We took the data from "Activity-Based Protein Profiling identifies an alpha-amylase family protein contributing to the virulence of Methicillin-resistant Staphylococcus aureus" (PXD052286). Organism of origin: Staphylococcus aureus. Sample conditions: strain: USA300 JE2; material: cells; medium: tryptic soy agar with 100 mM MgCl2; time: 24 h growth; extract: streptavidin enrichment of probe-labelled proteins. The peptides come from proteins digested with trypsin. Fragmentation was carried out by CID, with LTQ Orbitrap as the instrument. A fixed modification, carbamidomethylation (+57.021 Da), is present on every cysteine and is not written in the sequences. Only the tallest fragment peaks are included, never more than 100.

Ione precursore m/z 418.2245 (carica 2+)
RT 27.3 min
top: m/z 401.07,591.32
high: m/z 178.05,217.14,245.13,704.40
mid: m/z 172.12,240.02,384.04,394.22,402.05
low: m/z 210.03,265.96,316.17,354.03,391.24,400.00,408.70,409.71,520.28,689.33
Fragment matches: a2 at 217.14; b2 at 245.13; b3 at 316.17; y3 at 391.24; parent-NH3 2+ at 409.71; y4 at 520.28; y5 at 591.32; b6 at 689.33; y6 at 704.40
Candidates:
1) MLAEMLK (99%)
Calculated mass: 834.4343 Da
Precursor error: +0.1 ppm
Bond coverage: 5 of 6
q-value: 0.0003